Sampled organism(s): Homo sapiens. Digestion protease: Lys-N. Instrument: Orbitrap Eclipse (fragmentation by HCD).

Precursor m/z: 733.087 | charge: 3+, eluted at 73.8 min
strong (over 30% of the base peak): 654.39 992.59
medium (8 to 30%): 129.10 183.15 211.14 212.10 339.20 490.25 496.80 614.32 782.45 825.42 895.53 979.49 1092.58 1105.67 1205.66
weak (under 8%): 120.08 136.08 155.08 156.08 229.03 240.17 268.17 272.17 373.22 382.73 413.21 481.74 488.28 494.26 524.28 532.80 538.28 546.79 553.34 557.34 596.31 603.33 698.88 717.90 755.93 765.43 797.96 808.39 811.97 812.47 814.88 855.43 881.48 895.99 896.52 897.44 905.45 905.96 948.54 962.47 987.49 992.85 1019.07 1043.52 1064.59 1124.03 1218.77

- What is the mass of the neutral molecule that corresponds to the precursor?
  2196.239 Da, found by subtracting 1.00728 from the m/z and multiplying the difference by 3.

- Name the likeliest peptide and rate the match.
  #1 KAGQTQPNPGILPIQPALTPR (99%)

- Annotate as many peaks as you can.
  992.59 → y9
654.39 → y6
979.49 → b10
1092.58 → b11
825.42 → b8
782.45 → y7
1205.66 → b12
614.32 → b6
339.20 → PIQ internal
1105.67 → y10
496.80 → y9²⁺
212.10 → PN internal
183.15 → LP-CO internal
211.14 → LP internal
490.25 → b10²⁺
895.53 → y8
120.08 → b3-H2O²⁺
268.17 → PGI internal
382.73 → y7-H2O²⁺
905.45 → b9-NH3
155.08 → PG internal
481.74 → b10-NH3²⁺
538.28 → b11-NH3²⁺
553.34 → y10²⁺
546.79 → b11²⁺
962.47 → b10-NH3
596.31 → b6-H2O
765.43 → y7-NH3
272.17 → y2
373.22 → y3
413.21 → b8²⁺
603.33 → b12²⁺
557.34 → y5
808.39 → b8-NH3
488.28 → y9-NH3²⁺

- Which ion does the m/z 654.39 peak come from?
  The ion at m/z 654.39 is y6, corresponding to the last 6 residues (PALTPR), charge 1+.

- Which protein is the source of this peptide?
  AP2-associated protein kinase 1 (AAK1, Q2M2I8), residues 371 to 391.